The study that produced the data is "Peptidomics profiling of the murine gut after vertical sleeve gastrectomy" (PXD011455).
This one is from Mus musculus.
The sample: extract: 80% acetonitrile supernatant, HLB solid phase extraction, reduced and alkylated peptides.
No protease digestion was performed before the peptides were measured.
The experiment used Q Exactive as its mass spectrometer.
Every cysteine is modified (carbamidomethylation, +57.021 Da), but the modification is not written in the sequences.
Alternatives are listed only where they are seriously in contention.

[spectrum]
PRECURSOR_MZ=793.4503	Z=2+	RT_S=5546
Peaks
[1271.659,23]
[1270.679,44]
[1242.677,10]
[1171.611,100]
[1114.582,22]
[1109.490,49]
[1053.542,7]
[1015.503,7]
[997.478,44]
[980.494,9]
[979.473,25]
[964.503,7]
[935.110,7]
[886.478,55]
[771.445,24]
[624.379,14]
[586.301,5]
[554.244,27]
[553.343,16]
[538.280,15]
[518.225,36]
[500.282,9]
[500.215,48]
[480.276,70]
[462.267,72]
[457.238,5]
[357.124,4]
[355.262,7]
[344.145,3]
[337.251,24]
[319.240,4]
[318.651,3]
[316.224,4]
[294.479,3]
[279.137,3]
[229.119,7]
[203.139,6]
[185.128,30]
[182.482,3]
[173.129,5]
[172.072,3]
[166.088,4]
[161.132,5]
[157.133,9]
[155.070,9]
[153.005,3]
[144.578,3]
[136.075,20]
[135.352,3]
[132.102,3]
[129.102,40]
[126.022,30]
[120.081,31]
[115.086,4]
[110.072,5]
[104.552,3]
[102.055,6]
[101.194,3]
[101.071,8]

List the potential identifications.
[+42.0106]-ALRVAAFDLDGVLAL
Conf.: firm

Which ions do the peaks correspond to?
y1+ at 132.102; y2+ at 203.139; y3+ at 316.224; b5+ at 553.343; b6+ at 624.379; b7+ at 771.445; b8+ at 886.478; b9++ at 500.282; b10+ at 1114.582; b11+ at 1171.611; b11++ at 586.301; b12+ at 1270.679; y2-H2O+ at 185.128; a12+ at 1242.677; internal DLD at 344.145; imm. F at 120.081